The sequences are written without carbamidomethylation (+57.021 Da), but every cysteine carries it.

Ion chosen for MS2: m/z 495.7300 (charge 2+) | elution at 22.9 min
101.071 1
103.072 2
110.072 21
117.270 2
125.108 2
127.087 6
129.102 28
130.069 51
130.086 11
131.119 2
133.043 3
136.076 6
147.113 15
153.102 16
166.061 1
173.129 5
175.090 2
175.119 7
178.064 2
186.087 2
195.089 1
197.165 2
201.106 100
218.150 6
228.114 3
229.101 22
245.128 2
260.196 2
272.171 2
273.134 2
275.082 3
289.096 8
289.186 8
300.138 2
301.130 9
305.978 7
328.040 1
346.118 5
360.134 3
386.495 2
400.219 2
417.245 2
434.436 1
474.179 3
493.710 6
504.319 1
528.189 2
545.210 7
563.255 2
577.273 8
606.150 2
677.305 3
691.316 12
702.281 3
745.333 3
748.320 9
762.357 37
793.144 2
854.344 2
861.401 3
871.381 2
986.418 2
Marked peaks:
ion	m/z
y1 +K	147.113
y2 +A	218.150
y3 +A	289.186
y4 +Q	417.245
y5 +C	577.273
y6 +N	691.316
y7 +A	762.357
b2 +[Delta:H(2)C(2)]-AM	229.101
b3 +A	300.138
y1-H2O	129.102
y1-NH3	130.086
y4-NH3	400.219
y7-NH3	745.333
a2	201.106
int. AN	186.087
int. NC	275.082
int. CQ	289.096
int. ANC	346.118
int. CQA	360.134
int. ANCQ	474.179
imm(Q)	101.071
imm(C(cam))	133.043
Candidates: {"[Delta:H(2)C(2)]-AMANCQAAK": "moderate"}
Observed mass: 989.445 Da

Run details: Material from Homo sapiens was analysed. Biopsies homogenised in RIPA with inhibitors; pools of five per outcome separated by SDS-PAGE, lanes cut into horizontal slices, in-gel reduction, alkylation and trypsin digestion; nano-UHPLC-MS/MS on Q Exactive HF, label-free. Proteolytic enzyme: trypsin. Recorded on Q Exactive HF.